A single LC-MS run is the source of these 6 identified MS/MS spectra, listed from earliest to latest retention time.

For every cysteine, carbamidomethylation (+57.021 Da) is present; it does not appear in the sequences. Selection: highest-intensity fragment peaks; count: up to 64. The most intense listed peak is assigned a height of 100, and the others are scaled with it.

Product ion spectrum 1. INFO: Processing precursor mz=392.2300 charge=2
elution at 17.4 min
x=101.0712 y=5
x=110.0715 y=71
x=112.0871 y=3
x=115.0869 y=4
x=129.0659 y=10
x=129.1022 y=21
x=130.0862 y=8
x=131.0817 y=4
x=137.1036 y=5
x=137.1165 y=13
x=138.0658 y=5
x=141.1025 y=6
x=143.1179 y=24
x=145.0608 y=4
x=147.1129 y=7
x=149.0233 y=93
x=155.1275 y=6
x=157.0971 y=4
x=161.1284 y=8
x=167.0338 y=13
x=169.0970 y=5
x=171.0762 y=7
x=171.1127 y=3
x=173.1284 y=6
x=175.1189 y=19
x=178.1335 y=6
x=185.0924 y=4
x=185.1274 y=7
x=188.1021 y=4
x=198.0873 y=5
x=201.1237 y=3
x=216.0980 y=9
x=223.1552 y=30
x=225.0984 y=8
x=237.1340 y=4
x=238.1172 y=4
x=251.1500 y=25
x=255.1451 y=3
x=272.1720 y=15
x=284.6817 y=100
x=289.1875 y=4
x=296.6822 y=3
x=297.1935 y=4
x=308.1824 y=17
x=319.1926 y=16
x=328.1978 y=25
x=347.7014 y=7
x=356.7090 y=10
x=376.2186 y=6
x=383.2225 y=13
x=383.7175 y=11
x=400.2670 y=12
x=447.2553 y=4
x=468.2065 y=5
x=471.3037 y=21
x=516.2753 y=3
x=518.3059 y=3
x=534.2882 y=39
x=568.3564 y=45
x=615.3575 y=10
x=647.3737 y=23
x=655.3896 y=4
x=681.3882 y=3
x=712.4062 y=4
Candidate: AGSPAKPR (prob. 90%)
Formula: C33H58N12O10
From protein: Anoctamin-7 (ANO7, Q6IWH7)
Organism: Homo sapiens
Order not fixed by the main ion series: none
Identified fragments: 175.1189 y1 +R | 272.1720 y2 +P | 400.2670 y3 +K | 471.3037 y4 +A | 568.3564 y5 +P | 284.6817 y5++ | 655.3896 y6 +S | 328.1978 y6++ | 712.4062 y7 +G | 356.7090 y7++ | 129.0659 b2 +AG | 216.0980 b3 +S | 255.1451 y2-NH3 | 319.1926 y6-H2O++ | 347.7014 y7-H2O++ | 198.0873 b3-H2O | 101.0712 a2 | 188.1021 a3 | 383.2225 prec-H2O++ | 383.7175 prec-NH3++ | 297.1935 PAK internal | 112.0871 imm. R-NH3

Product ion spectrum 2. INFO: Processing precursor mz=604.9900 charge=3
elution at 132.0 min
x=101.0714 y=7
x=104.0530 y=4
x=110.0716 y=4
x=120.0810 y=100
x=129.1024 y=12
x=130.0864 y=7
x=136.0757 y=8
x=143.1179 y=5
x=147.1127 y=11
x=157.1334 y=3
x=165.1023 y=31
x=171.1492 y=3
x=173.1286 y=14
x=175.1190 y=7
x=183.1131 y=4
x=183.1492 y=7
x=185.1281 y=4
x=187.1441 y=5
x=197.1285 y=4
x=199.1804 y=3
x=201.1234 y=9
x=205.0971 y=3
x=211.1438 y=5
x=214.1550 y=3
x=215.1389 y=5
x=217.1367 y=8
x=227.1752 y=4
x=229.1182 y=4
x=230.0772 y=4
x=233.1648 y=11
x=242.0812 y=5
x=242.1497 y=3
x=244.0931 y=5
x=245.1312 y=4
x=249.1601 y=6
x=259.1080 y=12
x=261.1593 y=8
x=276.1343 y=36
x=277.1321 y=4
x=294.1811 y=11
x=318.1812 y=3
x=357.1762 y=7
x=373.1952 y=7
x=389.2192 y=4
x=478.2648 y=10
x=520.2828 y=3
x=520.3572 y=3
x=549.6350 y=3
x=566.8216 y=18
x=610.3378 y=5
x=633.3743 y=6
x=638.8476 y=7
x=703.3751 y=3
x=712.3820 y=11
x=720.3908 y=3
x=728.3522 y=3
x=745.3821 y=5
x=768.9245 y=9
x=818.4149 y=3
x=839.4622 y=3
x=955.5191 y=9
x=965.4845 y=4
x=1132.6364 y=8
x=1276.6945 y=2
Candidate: FQLFGSPSGQKDLLFK at M+1 (prob. 90%)
Formula: C86H130N20O23
From protein: Lactotransferrin (LTF, P02788)
Organism: Homo sapiens
Order not fixed by the main ion series: F1-Q2, P7-L14
Identified fragments: 147.1127 y1 +K | 294.1811 y2 +F | 1132.6364 y10 | 566.8216 y10++ | 610.3378 y11++ +S | 1276.6945 y12 +G | 638.8476 y12++ | 712.3820 y13++ +F | 768.9245 y14++ +L | 276.1343 b2 +FQ | 389.2192 b3 +L | 129.1024 y1-H2O | 130.0864 y1-NH3 | 703.3751 y13-H2O++ | 259.1080 b2-NH3 | 199.1804 LL-CO internal | 201.1234 DL-CO internal | 205.0971 FG internal | 214.1550 QL-CO internal | 227.1752 LL internal | 229.1182 DL internal | 233.1648 LF-CO internal | 242.1497 QL internal | 261.1593 LF internal | 318.1812 LFG internal | 101.0714 imm. Q | 120.0810 imm. F

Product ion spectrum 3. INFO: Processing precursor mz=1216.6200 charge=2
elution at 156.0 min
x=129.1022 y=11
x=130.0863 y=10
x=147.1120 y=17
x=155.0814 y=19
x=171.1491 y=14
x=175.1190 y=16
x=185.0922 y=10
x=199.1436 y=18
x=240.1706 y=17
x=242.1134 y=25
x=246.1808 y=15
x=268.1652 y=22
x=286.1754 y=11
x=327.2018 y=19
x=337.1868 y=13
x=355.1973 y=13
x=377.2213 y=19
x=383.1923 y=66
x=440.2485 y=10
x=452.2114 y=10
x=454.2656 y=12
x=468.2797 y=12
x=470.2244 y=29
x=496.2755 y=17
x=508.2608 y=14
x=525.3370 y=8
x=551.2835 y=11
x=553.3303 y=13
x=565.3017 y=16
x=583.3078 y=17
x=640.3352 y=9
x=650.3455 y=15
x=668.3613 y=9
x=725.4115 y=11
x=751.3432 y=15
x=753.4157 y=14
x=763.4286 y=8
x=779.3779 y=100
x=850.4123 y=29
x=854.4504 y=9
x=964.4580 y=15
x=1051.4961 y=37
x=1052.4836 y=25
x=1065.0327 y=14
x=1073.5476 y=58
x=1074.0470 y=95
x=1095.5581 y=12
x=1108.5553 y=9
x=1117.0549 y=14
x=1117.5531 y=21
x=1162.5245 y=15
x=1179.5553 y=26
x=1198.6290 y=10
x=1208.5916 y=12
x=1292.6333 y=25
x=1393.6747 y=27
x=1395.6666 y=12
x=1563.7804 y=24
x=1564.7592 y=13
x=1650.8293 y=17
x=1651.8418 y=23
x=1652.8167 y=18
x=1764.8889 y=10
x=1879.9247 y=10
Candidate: VVSPGIDLSGLTLQSNAPSSMMVK at M+1 (prob. 90%)
Formula: C104H179N27O35S2
From protein: Mothers against decapentaplegic homolog 4 (SMAD4, Q13485)
Organism: Homo sapiens
Order not fixed by the main ion series: P4-G5, G10-L11, P18-S20
Identified fragments: 147.1120 y1 +K | 246.1808 y2 +V | 377.2213 y3 +M | 508.2608 y4 +M | 779.3779 y7 +PSS | 850.4123 y8 +A | 964.4580 y9 +N | 1051.4961 y10 +S | 1179.5553 y11 +Q | 1292.6333 y12 +L | 1393.6747 y13 +T | 1563.7804 y15 +GL | 1650.8293 y16 +S | 1073.5476 y21++ | 1117.0549 y22++ +S | 199.1436 b2 +VV | 286.1754 b3 +S | 440.2485 b5 +PG | 553.3303 b6 +I | 668.3613 b7 +D | 129.1022 y1-H2O | 130.0863 y1-NH3 | 1162.5245 y11-NH3 | 1065.0327 y21-NH3++ | 1108.5553 y22-NH3++ | 268.1652 b3-H2O | 650.3455 b7-H2O | 763.4286 b8-H2O | 171.1491 a2 | 525.3370 a6 | 155.0814 PG internal | 185.0922 SP internal | 242.1134 SPG internal | 355.1973 SPGI internal | 383.1923 PGID internal | 496.2755 PGIDL internal | 583.3078 PGIDLS internal | 1074.0470 y21++ M+1 | 1117.5531 y22++ M+1 | 1651.8418 y16 M+1

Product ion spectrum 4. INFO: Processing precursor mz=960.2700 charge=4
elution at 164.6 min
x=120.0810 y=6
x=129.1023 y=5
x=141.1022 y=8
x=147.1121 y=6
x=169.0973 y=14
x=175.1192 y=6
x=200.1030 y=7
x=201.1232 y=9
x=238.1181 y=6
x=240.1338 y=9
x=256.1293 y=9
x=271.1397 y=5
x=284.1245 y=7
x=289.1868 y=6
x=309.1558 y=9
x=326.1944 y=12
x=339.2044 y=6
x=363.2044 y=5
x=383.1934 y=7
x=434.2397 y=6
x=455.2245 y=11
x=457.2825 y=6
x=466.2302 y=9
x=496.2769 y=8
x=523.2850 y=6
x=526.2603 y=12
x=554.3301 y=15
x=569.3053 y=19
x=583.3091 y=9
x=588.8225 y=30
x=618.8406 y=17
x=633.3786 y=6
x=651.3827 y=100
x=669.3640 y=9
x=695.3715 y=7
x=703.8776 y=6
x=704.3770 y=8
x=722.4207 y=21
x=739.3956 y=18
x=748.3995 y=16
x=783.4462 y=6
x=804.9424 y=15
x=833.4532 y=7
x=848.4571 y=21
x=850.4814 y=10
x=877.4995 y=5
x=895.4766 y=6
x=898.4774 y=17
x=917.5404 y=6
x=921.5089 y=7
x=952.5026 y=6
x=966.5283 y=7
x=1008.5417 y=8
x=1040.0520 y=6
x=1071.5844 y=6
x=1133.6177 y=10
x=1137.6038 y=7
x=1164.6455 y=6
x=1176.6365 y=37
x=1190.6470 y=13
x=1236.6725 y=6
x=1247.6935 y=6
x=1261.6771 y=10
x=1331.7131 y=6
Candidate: YRLPPGVDPAAVTSALSPEGVLSIQAAPASAQAPPPAAAK at M+1 (prob. 90%)
Formula: C172H278N46O53
From protein: Heat shock protein beta-6 (HSPB6, O14558)
Organism: Homo sapiens
Order not fixed by the main ion series: Y1-V7, P9-A11, S14-A15, P18-A27, P28-A29, P35-A37
Identified fragments: 147.1121 y1 +K | 289.1868 y3 +AA | 554.3301 y6 +PPA | 651.3827 y7 +P | 326.1944 y7++ | 722.4207 y8 +A | 850.4814 y9 +Q | 921.5089 y10 +A | 1008.5417 y11 +S | 1176.6365 y13 +PA | 588.8225 y13++ | 1071.5844 y23++ | 783.4462 b7 | 898.4774 b8 +D | 1137.6038 b11 +PAA | 569.3053 b11++ | 1236.6725 b12 +V | 618.8406 b12++ | 669.3640 b13++ +T | 748.3995 b15++ +SA | 804.9424 b16++ +L | 848.4571 b17++ +S | 129.1023 y1-H2O | 201.1232 y2-NH3 | 833.4532 y9-NH3 | 703.8776 b14-H2O++ | 739.3956 b15-H2O++ | 952.5026 b19-H2O++ | 141.1022 PA-CO internal | 169.0973 PA internal | 200.1030 QA internal | 238.1181 PAS-H2O internal | 240.1338 PAA internal | 256.1293 PAS internal | 271.1397 QAA internal | 284.1245 DPA internal | 339.2044 PAAV internal | 363.2044 APPP internal | 383.1934 VDPA internal | 434.2397 PPPAA internal | 455.2245 PASAQ internal | 466.2302 PPGVD internal | 496.2769 PEGVL internal | 526.2603 PASAQA internal | 583.3091 PEGVLS internal | 704.3770 b14-H2O++ M+1

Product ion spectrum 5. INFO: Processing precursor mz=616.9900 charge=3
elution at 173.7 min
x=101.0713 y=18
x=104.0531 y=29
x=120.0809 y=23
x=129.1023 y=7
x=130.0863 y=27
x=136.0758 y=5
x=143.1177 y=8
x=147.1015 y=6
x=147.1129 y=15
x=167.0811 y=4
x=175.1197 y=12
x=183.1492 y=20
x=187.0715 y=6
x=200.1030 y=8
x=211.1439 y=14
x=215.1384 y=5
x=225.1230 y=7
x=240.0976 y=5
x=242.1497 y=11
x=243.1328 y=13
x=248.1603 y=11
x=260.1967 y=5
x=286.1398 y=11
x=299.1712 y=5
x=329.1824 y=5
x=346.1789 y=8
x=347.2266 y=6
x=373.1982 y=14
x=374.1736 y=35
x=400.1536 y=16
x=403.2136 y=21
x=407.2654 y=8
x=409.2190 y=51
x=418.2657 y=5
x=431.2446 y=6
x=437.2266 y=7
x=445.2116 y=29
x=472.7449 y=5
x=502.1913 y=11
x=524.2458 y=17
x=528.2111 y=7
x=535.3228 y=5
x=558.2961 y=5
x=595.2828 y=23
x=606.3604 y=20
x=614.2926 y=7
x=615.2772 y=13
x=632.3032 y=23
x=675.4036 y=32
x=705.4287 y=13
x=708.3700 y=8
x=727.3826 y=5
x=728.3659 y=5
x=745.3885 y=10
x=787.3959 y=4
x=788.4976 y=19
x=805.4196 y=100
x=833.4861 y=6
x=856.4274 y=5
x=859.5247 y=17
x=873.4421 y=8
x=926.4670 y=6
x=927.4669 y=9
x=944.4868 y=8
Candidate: QGFGELLQAVPLADSFR at M+1 (prob. 90%)
Formula: C84H130N22O25
From protein: DNA repair nuclease/redox regulator APEX1 (APEX1, P27695)
Organism: Homo sapiens
Order not fixed by the main ion series: Q1-L6, S15-F16
Identified fragments: 175.1197 y1 +R | 409.2190 y3 +SF | 524.2458 y4 +D | 595.2828 y5 +A | 708.3700 y6 +L | 805.4196 y7 +P | 403.2136 y7++ | 632.3032 b6 | 745.3885 b7 +L | 873.4421 b8 +Q | 944.4868 b9 +A | 502.1913 b5-NH3 | 614.2926 b6-H2O | 615.2772 b6-NH3 | 727.3826 b7-H2O | 728.3659 b7-NH3 | 856.4274 b8-NH3 | 926.4670 b9-H2O | 101.0713 a1 | 183.1492 PL-CO internal | 187.0715 GE internal | 200.1030 QA internal | 211.1439 PL internal | 215.1384 EL-CO internal | 225.1230 EL-H2O internal | 242.1497 LQ internal | 243.1328 EL internal | 299.1712 QAV internal | 120.0809 imm. F | 927.4669 b9-H2O M+1

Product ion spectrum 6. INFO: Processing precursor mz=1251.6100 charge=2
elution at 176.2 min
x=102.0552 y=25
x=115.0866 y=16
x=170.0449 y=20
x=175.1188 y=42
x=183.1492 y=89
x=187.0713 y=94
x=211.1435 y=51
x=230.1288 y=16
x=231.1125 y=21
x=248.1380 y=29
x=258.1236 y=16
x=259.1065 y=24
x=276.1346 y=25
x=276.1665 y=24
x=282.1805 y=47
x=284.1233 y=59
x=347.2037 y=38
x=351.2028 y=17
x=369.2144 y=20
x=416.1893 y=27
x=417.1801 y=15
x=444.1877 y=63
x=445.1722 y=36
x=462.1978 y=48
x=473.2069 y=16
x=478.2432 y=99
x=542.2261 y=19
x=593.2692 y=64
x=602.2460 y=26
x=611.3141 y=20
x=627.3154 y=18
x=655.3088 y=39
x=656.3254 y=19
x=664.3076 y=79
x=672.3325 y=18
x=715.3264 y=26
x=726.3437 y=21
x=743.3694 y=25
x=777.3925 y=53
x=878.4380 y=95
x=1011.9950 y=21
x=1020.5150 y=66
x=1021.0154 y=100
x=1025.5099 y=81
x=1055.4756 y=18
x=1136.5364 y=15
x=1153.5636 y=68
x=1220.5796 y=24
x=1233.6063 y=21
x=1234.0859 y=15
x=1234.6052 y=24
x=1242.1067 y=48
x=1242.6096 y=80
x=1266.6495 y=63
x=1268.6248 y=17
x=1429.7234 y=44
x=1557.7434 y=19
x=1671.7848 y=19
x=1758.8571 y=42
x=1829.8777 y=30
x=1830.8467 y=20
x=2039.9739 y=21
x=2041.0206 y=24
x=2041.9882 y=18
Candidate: QFGEPLASNQYLQFTLADMATR at M+1 (prob. 90%)
Formula: C111H169N29O35S
From protein: Isobutyryl-CoA dehydrogenase, mitochondrial (ACAD8, Q9UKU7)
Organism: Homo sapiens
Order not fixed by the main ion series: Q1-F2, G3-E4, P5-L6, S8-Q10
Identified fragments: 175.1188 y1 +R | 276.1665 y2 +T | 347.2037 y3 +A | 478.2432 y4 +M | 593.2692 y5 +D | 664.3076 y6 +A | 777.3925 y7 +L | 878.4380 y8 +T | 1025.5099 y9 +F | 1153.5636 y10 +Q | 1266.6495 y11 +L | 1429.7234 y12 +Y | 1758.8571 y15 +SNQ | 1829.8777 y16 +A | 1020.5150 y18++ +PL | 276.1346 b2 +QF | 462.1978 b4 +GE | 672.3325 b6 +PL | 743.3694 b7 +A | 1136.5364 y10-NH3 | 1011.9950 y18-NH3++ | 258.1236 b2-H2O | 259.1065 b2-NH3 | 444.1877 b4-H2O | 445.1722 b4-NH3 | 542.2261 b5-NH3 | 655.3088 b6-NH3 | 726.3437 b7-NH3 | 1055.4756 b10-NH3 | 248.1380 a2 | 1242.1067 prec-H2O++ | 1242.6096 prec-NH3++ | 183.1492 PL-CO internal | 187.0713 GE internal | 211.1435 PL internal | 282.1805 PLA internal | 284.1233 GEP internal | 369.2144 PLAS internal | 611.3141 PLASNQ internal | 102.0552 imm. E | 1021.0154 y18++ M+1

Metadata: Source species: Homo sapiens. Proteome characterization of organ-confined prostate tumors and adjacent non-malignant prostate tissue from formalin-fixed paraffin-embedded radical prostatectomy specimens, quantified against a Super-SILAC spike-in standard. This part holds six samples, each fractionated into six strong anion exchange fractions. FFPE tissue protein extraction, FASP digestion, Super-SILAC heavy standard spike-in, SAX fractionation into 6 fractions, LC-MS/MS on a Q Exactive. Recorded for this sample: material: prostate tissue, FFPE radical prostatectomy; method: Super-SILAC spike-in standard, Q Exactive; extract: whole cell protein extract, FASP digest, SAX fractionation. The digest was prepared with trypsin. The peptide ions were fragmented by HCD.